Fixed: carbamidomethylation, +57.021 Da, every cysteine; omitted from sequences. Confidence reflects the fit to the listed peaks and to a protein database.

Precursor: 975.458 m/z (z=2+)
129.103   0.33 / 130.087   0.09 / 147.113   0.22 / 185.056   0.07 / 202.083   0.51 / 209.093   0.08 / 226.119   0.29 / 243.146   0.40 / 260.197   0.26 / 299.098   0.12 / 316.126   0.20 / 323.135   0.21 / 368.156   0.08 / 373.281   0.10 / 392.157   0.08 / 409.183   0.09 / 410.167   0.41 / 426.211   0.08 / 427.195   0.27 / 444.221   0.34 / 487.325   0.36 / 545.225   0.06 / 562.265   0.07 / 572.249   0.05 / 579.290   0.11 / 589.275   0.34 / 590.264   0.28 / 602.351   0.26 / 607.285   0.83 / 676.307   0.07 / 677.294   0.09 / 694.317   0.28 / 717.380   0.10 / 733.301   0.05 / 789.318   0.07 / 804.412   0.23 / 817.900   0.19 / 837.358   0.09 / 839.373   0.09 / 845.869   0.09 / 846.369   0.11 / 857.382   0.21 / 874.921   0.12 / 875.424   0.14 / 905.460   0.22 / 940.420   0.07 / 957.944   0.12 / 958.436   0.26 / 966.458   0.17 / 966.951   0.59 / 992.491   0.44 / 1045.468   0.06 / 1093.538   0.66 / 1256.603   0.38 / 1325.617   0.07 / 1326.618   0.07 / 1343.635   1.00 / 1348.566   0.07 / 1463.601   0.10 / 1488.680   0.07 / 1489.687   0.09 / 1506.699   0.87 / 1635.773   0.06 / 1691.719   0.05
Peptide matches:
1. SNNKYSYTSTSDDNLLK (confidence 0.99)
Calculated monoisotopic mass: 1948.9014 Da; Matched intensity: 88%; Bonds covered: 15 of 16; Source protein: BTB/POZ domain-containing adapter for CUL3-mediated RhoA degradation protein 1 (KCTD13, Q8WZ19); Residues whose order the peaks leave open: S1-N2
Ions assigned: {"147.113": "y1", "260.197": "y2", "373.281": "y3", "487.325": "y4", "602.351": "y5", "717.380": "y6", "804.412": "y7", "905.460": "y8", "992.491": "y9", "1093.538": "y10", "1256.603": "y11", "1343.635": "y12", "1506.699": "y13", "817.900": "y14++", "874.921": "y15++", "202.083": "b2", "316.126": "b3", "444.221": "b4", "607.285": "b5", "694.317": "b6", "857.382": "b7", "958.436": "b8", "1045.468": "b9", "1348.566": "b12", "1463.601": "b13", "789.318": "b14++", "845.869": "b15++", "129.103": "y1-H2O", "130.087": "y1-NH3", "1325.617": "y12-H2O", "1326.618": "y12-NH3", "1488.680": "y13-H2O", "185.056": "b2-NH3", "299.098": "b3-NH3", "426.211": "b4-H2O", "427.195": "b4-NH3", "589.275": "b5-H2O", "590.264": "b5-NH3", "676.307": "b6-H2O", "677.294": "b6-NH3", "839.373": "b7-H2O", "940.420": "b8-H2O", "837.358": "b15-NH3++", "579.290": "a5", "966.458": "p-H2O++", "966.951": "p-NH3++", "243.146": "int. NK", "846.369": "b15++ isotope", "875.424": "y15++ isotope", "1489.687": "y13-H2O isotope"}

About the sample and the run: The sample was obtained from Homo sapiens. Protease for the digest: trypsin. Fragmentation: HCD.